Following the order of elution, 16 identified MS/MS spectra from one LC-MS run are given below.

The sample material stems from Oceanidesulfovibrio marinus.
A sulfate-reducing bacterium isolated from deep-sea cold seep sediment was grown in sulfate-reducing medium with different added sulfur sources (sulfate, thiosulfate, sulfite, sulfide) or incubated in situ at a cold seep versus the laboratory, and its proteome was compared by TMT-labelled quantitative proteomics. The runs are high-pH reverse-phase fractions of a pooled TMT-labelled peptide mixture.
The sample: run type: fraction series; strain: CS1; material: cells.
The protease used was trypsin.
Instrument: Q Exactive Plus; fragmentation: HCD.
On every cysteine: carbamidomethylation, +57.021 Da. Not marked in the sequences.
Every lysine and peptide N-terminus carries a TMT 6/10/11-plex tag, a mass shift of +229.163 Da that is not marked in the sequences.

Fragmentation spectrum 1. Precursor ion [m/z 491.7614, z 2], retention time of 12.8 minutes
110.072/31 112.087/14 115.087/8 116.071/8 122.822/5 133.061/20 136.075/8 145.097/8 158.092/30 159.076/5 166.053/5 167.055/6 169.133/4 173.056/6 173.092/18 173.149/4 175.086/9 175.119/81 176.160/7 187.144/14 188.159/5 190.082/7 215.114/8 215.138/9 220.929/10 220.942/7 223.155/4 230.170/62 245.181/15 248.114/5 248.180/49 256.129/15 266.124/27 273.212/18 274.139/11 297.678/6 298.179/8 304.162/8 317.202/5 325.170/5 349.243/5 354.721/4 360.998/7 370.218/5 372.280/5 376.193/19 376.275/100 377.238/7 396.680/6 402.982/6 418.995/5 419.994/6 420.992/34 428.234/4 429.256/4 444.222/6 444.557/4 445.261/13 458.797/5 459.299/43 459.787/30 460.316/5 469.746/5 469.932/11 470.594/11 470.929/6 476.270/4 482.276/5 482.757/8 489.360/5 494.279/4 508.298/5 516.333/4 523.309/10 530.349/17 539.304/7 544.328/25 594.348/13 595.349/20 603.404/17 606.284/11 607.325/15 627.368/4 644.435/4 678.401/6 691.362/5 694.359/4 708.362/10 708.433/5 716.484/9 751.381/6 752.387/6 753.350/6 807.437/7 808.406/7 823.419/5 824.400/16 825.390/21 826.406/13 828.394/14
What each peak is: 112.09: Imm-R-NH3, 158.09: y1-NH3, 175.12: y1, 215.11: y2-NH3, 230.17: cleaved tag, 349.24: a1, 376.19: y4, 377.24: b1, 482.76: parent-H2O 2+, 606.28: y6, 607.33: b3, 694.36: b4, 751.38: b5, 808.41: b6
Putative IDs:
1) FTESGGR [0.95]

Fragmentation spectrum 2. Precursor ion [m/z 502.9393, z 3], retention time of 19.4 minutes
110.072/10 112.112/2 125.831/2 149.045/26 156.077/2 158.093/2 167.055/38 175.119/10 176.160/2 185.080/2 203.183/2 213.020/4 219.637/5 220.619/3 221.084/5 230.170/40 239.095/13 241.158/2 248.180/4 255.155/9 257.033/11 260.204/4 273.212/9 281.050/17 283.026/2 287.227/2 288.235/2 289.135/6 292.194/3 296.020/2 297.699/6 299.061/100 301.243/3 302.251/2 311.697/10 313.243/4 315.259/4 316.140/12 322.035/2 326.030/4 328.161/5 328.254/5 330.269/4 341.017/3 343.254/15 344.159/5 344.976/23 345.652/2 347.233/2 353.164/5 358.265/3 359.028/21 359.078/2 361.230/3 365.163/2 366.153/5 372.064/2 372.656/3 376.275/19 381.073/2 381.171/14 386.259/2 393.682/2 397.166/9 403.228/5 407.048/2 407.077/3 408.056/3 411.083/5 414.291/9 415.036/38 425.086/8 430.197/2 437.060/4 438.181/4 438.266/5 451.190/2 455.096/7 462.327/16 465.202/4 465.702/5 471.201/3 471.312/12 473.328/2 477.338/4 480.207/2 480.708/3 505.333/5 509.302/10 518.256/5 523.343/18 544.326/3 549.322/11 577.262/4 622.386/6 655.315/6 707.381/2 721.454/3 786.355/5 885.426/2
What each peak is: 110.07: Imm-H, 158.09: y1-NH3, 175.12: y1, 219.64: b2 2+, 230.17: cleaved tag, 255.16: b3 2+, 273.21: a1, 311.70: b4 2+, 328.16: y5 2+, 361.23: b5 2+, 393.68: y6 2+, 403.23: y3, 438.27: b2, 509.30: b3, 518.26: y4, 622.39: b4, 655.32: y5, 721.45: b5, 786.36: y6, 885.43: y7
Putative IDs:
1) AHALVMHDLDR [0.90]

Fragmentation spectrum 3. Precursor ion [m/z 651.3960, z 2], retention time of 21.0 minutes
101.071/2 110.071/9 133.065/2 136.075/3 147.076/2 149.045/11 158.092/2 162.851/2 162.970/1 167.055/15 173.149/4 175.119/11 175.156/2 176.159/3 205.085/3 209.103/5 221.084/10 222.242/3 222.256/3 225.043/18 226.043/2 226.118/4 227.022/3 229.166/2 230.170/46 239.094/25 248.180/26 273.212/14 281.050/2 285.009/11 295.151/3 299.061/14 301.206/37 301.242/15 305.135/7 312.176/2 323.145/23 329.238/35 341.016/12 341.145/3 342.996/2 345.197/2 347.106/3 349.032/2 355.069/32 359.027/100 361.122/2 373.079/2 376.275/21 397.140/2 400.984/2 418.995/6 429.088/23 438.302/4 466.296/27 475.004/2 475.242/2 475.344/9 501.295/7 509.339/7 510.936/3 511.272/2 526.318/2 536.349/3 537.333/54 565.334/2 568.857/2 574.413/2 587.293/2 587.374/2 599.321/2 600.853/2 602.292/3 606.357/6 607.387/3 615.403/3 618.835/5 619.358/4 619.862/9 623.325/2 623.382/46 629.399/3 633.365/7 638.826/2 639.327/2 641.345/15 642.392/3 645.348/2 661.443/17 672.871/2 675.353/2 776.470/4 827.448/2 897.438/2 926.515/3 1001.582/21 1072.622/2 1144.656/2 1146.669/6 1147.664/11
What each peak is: 101.07: Imm-Q, 230.17: cleaved tag, 273.21: a1, 301.21: b1, 376.28: y1, 475.34: y2, 501.30: y7 2+, 526.32: b3, 574.41: y3, 641.35: b4, 642.39: parent-H2O 2+, 661.44: y4, 776.47: y5, 827.45: b6, 926.52: b7, 1001.58: y7
Putative IDs:
1) APQDSVVK [0.99]

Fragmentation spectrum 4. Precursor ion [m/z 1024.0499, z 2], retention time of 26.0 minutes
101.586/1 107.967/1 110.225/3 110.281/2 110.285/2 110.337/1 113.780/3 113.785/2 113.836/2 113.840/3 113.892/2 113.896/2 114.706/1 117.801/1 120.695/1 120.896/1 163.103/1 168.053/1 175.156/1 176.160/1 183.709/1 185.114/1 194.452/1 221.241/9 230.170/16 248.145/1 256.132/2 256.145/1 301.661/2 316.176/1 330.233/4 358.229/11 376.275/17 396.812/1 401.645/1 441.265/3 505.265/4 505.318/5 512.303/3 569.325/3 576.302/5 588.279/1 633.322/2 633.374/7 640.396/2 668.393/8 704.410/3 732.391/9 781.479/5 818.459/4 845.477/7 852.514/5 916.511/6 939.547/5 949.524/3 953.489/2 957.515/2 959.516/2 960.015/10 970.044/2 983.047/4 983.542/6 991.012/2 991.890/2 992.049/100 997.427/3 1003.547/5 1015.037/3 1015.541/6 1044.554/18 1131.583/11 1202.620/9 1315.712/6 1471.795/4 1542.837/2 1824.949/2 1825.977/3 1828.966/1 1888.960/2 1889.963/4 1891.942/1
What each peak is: 230.17: cleaved tag, 256.13: internal-ASP, 330.23: a1, 358.23: b1, 376.28: y1, 441.27: b2-CH4SO, 505.27: b2, 505.32: y2, 512.30: b3-CH4SO, 569.33: b4-CH4SO, 576.30: b3, 633.32: b4, 633.37: y4, 668.39: b5-CH4SO, 704.41: y5, 732.39: b5, 781.48: b6-CH4SO, 818.46: y6, 845.48: b6, 852.51: b7-CH4SO, 916.51: b7, 939.55: b8-CH4SO, 992.05: parent-CH4SO 2+, 1003.55: b8, 1015.04: parent-H2O 2+, 1015.54: parent-NH3 2+, 1044.55: y8, 1131.58: y9, 1202.62: y10, 1315.71: y11, 1471.80: y13, 1542.84: y14
Putative IDs:
1) QM(ox)AGVLASPENAGAEK [0.99]

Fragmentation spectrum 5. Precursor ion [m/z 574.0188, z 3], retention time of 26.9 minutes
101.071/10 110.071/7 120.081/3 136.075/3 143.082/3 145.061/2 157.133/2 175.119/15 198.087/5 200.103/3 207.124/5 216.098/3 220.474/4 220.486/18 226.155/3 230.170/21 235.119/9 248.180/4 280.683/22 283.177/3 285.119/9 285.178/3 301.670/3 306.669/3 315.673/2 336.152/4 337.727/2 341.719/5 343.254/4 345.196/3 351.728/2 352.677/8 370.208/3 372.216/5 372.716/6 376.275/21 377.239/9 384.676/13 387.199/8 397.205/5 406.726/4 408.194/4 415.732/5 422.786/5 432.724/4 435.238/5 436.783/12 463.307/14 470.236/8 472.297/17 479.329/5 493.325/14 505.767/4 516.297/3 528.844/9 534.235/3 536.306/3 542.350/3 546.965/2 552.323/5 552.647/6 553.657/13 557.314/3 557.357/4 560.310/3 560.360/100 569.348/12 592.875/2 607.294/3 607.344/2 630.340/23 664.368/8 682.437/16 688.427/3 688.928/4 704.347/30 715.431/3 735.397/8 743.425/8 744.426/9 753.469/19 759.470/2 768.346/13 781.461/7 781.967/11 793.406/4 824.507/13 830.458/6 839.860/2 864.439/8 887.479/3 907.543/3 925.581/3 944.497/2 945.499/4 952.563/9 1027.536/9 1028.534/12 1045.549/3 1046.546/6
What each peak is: 230.17: cleaved tag, 345.20: b1, 351.73: b2 2+, 376.28: y1, 436.78: b4 2+, 493.33: b5 2+, 528.84: b6 2+, 536.31: y2, 557.36: b7 2+, 592.88: b8 2+, 607.34: y3, 664.37: y4, 688.43: y9 2+, 688.93: y9 2+ 13C, 735.40: y5, 759.47: b3
Putative IDs:
1) DKGLIAGACK [0.90]
Likely also present: GAGTNLSGGTIPSK (3+), giving 463.31: y2, 516.30: b4, 560.36: y3, 630.34: b5, 743.43: b6, 830.46: b7, 887.48: b8, 944.50: b9, 1045.55: b10

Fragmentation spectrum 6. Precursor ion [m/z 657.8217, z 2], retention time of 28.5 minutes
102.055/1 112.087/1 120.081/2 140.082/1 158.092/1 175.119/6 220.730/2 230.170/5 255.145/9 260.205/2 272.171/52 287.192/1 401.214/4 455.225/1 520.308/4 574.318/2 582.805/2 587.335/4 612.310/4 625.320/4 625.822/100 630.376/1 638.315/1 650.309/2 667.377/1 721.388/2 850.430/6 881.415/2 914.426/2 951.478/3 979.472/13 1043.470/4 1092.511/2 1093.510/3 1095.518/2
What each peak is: 102.06: Imm-E, 112.09: Imm-R-NH3, 120.08: Imm-F, 158.09: y1-NH3, 175.12: y1, 230.17: cleaved tag, 255.15: y2-NH3, 272.17: y2, 287.19: b1, 401.21: y3, 574.32: b4-CH4SO, 625.82: parent-CH4SO 2+, 638.32: b4, 721.39: b5-CH4SO, 850.43: b6-CH4SO, 881.42: y7, 914.43: b6, 979.47: b7-CH4SO, 1043.47: b7
Putative IDs:
1) GM(ox)GFFEEPR [0.99]

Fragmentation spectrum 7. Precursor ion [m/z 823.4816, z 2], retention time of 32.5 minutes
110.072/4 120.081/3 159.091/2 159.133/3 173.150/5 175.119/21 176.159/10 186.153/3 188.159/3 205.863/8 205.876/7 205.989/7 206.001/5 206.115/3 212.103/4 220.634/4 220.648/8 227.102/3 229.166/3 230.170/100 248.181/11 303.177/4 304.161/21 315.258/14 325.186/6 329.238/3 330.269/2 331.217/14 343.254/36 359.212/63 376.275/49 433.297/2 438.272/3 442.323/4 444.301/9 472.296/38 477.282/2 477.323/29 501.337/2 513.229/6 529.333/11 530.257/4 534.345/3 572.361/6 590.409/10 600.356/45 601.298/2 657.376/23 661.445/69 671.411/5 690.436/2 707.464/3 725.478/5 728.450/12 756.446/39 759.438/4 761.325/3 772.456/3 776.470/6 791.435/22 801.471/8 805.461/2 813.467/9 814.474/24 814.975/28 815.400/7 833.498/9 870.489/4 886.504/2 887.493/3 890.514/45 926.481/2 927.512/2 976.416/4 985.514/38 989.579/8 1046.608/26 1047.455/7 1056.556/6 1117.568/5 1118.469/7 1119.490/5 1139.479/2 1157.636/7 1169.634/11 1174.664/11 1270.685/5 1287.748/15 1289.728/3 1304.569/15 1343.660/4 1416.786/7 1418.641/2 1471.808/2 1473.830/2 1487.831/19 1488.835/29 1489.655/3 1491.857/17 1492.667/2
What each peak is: 230.17: cleaved tag, 331.22: a1, 359.21: b1, 376.28: y1, 444.30: a2, 472.30: b2, 477.32: y2, 572.36: a3, 590.41: y3, 600.36: b3, 657.38: b4, 661.45: y4, 728.45: a5, 756.45: b5, 759.44: y5-NH3, 776.47: y5, 813.47: b6, 814.47: parent-H2O 2+, 814.98: parent-NH3 2+, 833.50: y6, 870.49: b7, 890.51: y7, 985.51: b8, 989.58: y8, 1046.61: y9, 1056.56: b9, 1157.64: y10-NH3, 1169.63: b10, 1174.66: y10, 1270.69: b11, 1287.75: y11
Putative IDs:
1) ELQGVGGDALTK [0.99]

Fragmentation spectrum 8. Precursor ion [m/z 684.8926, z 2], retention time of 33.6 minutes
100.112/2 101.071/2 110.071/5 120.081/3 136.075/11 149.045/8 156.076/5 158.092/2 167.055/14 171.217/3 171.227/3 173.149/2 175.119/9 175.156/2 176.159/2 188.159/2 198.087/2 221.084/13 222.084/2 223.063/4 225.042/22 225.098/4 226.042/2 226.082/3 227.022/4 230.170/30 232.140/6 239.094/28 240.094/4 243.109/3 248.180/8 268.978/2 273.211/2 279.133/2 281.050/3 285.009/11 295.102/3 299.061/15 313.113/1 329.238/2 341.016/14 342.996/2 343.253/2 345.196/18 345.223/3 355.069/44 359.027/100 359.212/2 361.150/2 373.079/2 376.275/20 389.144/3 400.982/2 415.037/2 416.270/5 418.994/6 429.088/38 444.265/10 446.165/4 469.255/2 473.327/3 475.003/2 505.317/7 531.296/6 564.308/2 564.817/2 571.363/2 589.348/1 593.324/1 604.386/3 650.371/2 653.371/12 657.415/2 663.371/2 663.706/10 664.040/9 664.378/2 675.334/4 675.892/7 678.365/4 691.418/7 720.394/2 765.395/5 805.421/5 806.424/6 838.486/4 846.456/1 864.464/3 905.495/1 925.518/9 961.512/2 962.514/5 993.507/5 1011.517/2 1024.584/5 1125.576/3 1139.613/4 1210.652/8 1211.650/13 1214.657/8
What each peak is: 120.08: Imm-F, 230.17: cleaved tag, 345.20: b1, 376.28: y1, 416.27: a2, 444.27: b2, 505.32: y2, 531.30: b3, 604.39: y3, 650.37: a4, 675.89: parent-H2O 2+, 678.37: b4, 691.42: y4, 765.40: b5, 838.49: y5, 846.46: b6-H2O, 864.46: b6, 925.52: y6, 993.51: b7, 1024.58: y7
Putative IDs:
1) DVSFSVEK [0.99]

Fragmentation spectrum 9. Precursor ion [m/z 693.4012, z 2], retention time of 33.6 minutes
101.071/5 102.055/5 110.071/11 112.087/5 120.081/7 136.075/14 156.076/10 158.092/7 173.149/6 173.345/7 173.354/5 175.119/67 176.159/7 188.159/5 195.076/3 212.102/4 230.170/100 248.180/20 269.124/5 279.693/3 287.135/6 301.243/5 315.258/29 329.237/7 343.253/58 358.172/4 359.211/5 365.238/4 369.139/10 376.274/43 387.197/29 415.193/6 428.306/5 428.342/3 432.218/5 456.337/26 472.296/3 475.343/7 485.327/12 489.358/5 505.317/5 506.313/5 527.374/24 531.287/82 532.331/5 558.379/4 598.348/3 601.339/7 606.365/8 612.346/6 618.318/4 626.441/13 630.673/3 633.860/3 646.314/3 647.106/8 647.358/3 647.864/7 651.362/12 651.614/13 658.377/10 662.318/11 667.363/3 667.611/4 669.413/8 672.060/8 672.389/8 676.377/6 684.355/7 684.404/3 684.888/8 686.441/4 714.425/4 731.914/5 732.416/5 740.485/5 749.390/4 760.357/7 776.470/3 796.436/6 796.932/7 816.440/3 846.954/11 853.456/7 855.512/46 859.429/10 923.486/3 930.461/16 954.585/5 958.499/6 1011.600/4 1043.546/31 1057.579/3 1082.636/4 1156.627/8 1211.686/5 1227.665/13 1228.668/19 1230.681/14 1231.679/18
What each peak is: 102.06: Imm-E, 112.09: Imm-R-NH3, 158.09: y1-NH3, 175.12: y1, 230.17: cleaved tag, 287.14: y2-NH3, 315.26: a1, 343.25: b1, 358.17: y3-NH3, 415.19: y4-NH3, 428.34: a2, 432.22: y4, 456.34: b2, 527.37: b3, 531.29: y5, 626.44: b4, 646.31: y6, 684.89: parent-NH3 2+, 740.49: b5, 760.36: y7, 855.51: b6, 859.43: y8, 930.46: y9, 954.59: b7, 1011.60: b8, 1043.55: y10, 1082.64: b9, 1211.69: b10
Putative IDs:
1) ILAVNDVGAER [0.99]

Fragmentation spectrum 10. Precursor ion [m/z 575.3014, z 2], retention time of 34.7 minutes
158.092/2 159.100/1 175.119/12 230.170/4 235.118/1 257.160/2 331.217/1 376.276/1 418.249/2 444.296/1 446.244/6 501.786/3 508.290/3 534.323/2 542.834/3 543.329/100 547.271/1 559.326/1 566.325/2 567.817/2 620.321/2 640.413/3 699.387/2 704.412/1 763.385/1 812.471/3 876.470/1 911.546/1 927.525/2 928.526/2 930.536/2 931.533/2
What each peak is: 158.09: y1-NH3, 175.12: y1, 230.17: cleaved tag, 547.27: b3
Putative IDs:
1) MGEWLER [0.90]
Likely also present: TDLM(ox)GLVR (2+), giving 444.30: y4, 446.24: b2, 559.33: b3, 704.41: y6, 763.39: b5, 876.47: b6

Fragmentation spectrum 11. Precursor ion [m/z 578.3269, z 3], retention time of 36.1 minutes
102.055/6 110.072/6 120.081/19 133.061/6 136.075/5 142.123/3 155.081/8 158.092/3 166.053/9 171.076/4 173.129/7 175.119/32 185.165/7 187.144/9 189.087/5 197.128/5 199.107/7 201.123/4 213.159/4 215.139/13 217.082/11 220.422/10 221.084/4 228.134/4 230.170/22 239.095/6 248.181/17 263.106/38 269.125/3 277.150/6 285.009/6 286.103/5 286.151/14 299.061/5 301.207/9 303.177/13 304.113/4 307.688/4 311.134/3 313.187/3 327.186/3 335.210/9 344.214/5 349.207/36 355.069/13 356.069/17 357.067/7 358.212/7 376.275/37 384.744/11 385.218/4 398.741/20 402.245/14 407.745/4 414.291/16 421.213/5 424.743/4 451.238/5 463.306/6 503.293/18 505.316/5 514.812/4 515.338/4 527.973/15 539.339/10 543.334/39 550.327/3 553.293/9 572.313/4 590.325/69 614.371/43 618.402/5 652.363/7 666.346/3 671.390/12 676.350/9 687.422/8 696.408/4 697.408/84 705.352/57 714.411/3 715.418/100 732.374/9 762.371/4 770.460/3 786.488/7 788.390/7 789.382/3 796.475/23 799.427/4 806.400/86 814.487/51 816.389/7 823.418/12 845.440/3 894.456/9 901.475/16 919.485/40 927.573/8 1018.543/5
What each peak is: 102.06: Imm-E, 158.09: y1-NH3, 171.08: internal-ST-H2O, 173.13: internal-TV-CO, 175.12: y1, 185.17: internal-VL-CO, 187.14: internal-LT-CO, 189.09: internal-ST, 197.13: internal-LT-H2O, 201.12: internal-TV, 213.16: internal-VL, 215.14: internal-LT, 217.08: internal-TD, 228.13: internal-VQ, 230.17: cleaved tag, 286.10: internal-TDS-H2O, 286.15: y2-NH3, 301.21: b1, 303.18: y2, 304.11: internal-TDS, 385.22: y3-NH3, 402.25: y3, 414.29: b2, 451.24: y8-H2O 2+, 503.29: y4, 515.34: a3, 543.33: b3, 590.33: y5, 614.37: b4, 687.42: a5, 697.41: b5-H2O, 705.35: y6, 715.42: b5, 786.49: a6, 788.39: y7-H2O, 796.48: b6-H2O, 806.40: y7, 814.49: b6, 901.48: y8-H2O, 919.49: y8, 927.57: b7, 1018.54: y9
Putative IDs:
1) ALEATVLTDSTVQR [0.99]

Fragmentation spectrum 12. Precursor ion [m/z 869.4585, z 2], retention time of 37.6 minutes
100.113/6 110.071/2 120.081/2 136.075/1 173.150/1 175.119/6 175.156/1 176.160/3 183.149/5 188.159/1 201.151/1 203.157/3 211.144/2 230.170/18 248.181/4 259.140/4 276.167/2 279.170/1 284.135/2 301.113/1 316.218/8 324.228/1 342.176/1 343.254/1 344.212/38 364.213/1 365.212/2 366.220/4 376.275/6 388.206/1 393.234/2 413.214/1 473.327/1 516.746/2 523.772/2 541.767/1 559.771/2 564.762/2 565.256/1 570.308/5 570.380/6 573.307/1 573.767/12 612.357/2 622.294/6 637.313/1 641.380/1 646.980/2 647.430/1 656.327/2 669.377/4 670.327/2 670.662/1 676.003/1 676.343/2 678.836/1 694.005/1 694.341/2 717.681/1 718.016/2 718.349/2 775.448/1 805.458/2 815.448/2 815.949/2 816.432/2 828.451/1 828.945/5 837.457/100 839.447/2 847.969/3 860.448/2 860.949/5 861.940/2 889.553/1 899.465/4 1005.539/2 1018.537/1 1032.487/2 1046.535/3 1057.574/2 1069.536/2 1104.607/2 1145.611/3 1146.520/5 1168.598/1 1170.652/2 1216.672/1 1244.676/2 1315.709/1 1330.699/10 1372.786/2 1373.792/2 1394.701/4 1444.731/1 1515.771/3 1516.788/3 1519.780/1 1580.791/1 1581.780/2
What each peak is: 120.08: Imm-F, 175.12: y1, 230.17: cleaved tag, 259.14: y2-NH3, 276.17: y2, 316.22: a1, 344.21: b1, 570.31: b3, 641.38: a4, 669.38: b4, 775.45: y7-CH4SO, 837.46: parent-CH4SO 2+, 839.45: y7, 860.45: parent-H2O 2+, 860.95: parent-NH3 2+, 899.47: b6, 1005.54: y9-CH4SO, 1018.54: a7, 1046.54: b7, 1069.54: y9, 1104.61: y10-CH4SO, 1145.61: b8, 1168.60: y10, 1216.67: a9, 1244.68: b9, 1315.71: b10, 1330.70: y12-CH4SO, 1394.70: y12, 1444.73: b11-H2O
Putative IDs:
1) NPEVTEFVVAM(ox)TR [0.99]

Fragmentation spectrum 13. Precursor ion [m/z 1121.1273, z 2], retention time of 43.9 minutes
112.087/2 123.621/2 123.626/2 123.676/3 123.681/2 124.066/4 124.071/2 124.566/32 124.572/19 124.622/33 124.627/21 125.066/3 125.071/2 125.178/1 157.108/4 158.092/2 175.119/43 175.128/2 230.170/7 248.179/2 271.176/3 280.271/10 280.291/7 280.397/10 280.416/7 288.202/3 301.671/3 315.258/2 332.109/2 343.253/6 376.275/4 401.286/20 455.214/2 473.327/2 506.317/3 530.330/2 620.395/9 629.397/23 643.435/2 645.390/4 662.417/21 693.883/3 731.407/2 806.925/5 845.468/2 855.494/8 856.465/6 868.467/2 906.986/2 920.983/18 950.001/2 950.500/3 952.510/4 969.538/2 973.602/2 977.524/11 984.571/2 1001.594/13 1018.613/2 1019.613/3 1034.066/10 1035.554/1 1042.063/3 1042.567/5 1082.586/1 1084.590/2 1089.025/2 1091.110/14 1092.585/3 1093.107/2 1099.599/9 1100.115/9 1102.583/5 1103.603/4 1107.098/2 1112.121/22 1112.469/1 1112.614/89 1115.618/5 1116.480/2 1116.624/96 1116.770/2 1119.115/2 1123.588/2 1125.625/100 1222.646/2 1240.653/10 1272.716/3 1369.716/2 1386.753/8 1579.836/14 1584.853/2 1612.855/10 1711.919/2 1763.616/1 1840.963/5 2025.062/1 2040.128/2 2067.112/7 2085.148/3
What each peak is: 112.09: Imm-R-NH3, 157.11: y1-H2O, 158.09: y1-NH3, 175.12: y1, 230.17: cleaved tag, 271.18: y2-NH3, 288.20: y2, 315.26: a1, 343.25: b1, 401.29: y3, 455.21: internal-PIED, 506.32: b2, 530.33: y4, 629.40: y5, 645.39: b3-NH3, 662.42: b3, 693.88: b10 2+, 806.93: b12 2+, 855.49: y7, 856.47: b13 2+, 868.47: y15 2+, 920.98: b14 2+, 950.00: y16 2+, 950.50: y16 2+ 13C, 952.51: y8-NH3, 969.54: y8, 973.60: a6, 977.52: b15 2+, 984.57: b6-NH3, 1001.59: b6, 1034.07: b16 2+, 1099.60: b7-NH3, 1112.12: parent-H2O 2+, 1112.61: parent-NH3 2+, 1116.62: b7, 1125.63: y10, 1222.65: y11-H2O, 1240.65: y11, 1272.72: b9, 1386.75: b10, 1579.84: y14, 1584.85: a12, 1612.86: b12, 1711.92: b13, 1840.96: b14, 2067.11: b16
Putative IDs:
1) LYRPIEDGVNPEVELLR [0.99]

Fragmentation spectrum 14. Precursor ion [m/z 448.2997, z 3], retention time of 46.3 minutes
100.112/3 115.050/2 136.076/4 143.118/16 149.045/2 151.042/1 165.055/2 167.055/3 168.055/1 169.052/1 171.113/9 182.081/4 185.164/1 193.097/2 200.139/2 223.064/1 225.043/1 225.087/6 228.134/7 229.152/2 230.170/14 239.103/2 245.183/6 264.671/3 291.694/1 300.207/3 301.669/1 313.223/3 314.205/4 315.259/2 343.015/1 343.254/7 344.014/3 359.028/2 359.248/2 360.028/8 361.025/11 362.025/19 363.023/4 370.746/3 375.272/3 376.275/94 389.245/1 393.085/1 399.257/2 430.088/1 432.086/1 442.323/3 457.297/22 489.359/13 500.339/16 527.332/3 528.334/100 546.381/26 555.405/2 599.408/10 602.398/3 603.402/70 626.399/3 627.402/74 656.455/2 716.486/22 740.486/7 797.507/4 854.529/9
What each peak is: 115.05: internal-GG, 143.12: internal-AV-CO, 171.11: internal-AV, 228.13: internal-LGG, 230.17: cleaved tag, 245.18: y2 2+, 315.26: a1, 343.25: b1, 359.25: y1-NH3, 376.28: y1, 457.30: b2, 489.36: y2, 500.34: a3, 528.33: b3, 546.38: y3, 599.41: a4, 603.40: y4, 627.40: b4, 716.49: y5, 740.49: b5, 797.51: b6, 854.53: b7
Putative IDs:
1) LNAVLGGIK [0.99]

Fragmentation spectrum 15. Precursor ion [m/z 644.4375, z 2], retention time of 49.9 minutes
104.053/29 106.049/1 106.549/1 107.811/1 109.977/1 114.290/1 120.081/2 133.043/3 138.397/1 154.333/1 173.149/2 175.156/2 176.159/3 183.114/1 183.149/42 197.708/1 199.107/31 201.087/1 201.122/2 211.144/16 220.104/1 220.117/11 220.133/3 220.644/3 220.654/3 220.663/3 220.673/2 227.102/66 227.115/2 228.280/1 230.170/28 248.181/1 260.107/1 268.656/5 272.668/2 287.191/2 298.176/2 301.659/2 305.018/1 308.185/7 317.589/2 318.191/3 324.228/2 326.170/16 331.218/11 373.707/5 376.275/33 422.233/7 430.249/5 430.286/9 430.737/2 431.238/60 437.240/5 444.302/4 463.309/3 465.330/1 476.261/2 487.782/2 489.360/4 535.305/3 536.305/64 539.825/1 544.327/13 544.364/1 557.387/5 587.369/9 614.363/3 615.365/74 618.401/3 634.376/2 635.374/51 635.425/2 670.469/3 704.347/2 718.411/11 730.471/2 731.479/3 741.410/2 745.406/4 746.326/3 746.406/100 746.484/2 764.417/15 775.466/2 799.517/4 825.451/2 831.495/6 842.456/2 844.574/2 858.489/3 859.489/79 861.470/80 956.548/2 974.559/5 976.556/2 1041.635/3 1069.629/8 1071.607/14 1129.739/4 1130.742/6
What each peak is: 230.17: cleaved tag, 331.22: b1, 376.28: y1, 444.30: b2, 489.36: y2, 557.39: b3, 618.40: y3, 635.43: parent-H2O 2+, 670.47: b4, 731.48: y4, 799.52: b5, 844.57: y5
Putative IDs:
1) TILLELK [0.90]
Likely also present: TVNAMLPLPEVCK (3+), giving 430.29: b2, 536.31: y2, 544.33: b3, 615.37: b4, 635.37: y3, 746.41: b5, 764.42: y4, 859.49: b6, 861.47: y5, 956.55: b7, 974.56: y6, 1069.63: b8, 1071.61: y7

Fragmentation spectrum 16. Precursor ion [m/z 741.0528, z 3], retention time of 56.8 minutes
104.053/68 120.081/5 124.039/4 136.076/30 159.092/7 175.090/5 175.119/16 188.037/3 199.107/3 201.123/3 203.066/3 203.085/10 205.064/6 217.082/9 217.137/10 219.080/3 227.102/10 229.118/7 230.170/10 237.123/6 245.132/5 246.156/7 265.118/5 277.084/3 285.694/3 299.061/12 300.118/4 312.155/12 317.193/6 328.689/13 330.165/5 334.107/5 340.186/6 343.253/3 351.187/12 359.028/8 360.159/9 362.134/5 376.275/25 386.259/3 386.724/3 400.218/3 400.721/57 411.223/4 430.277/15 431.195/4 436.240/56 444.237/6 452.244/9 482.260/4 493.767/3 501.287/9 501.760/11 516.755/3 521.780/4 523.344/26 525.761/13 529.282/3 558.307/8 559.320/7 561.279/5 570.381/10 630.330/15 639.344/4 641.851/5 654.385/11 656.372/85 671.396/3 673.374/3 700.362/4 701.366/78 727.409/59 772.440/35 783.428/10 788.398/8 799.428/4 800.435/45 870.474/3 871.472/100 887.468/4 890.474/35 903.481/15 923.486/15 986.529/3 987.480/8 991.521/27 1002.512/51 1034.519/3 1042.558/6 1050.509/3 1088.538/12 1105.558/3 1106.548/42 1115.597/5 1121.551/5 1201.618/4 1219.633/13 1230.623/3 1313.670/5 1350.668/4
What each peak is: 104.05: Imm-M, 136.08: Imm-Y, 175.09: internal-AM-CO, 175.12: y1, 199.11: internal-PE-CO, 201.12: internal-ID-CO, 203.09: internal-AM, 217.08: internal-DT, 217.14: internal-MI-CO, 227.10: internal-PE, 229.12: internal-ID, 230.17: cleaved tag, 237.12: internal-TY-CO, 245.13: internal-MI, 246.16: y2, 265.12: internal-TY, 312.16: internal-IDT-H2O, 317.19: y3, 328.69: y6 2+, 330.17: internal-IDT, 340.19: internal-PEL, 360.16: internal-MID, 386.26: b2, 411.22: internal-APEL, 430.28: y4, 431.20: internal-AMID, 482.26: internal-PELAA, 501.29: b3, 559.32: y5, 630.33: b4, 639.34: y6-NH3, 656.37: y6, 673.37: a5, 701.37: b5, 727.41: y7, 772.44: a6, 800.44: b6, 871.47: b7, 890.47: y8, 991.52: y9, 1002.51: b8, 1088.54: y10-H2O, 1106.55: y10, 1115.60: b9, 1201.62: y11-H2O, 1219.63: y11, 1230.62: b10, 1313.67: b11-H2O, 1350.67: y12
Putative IDs:
1) GVDEAVAMIDTYAPELAAR [0.99]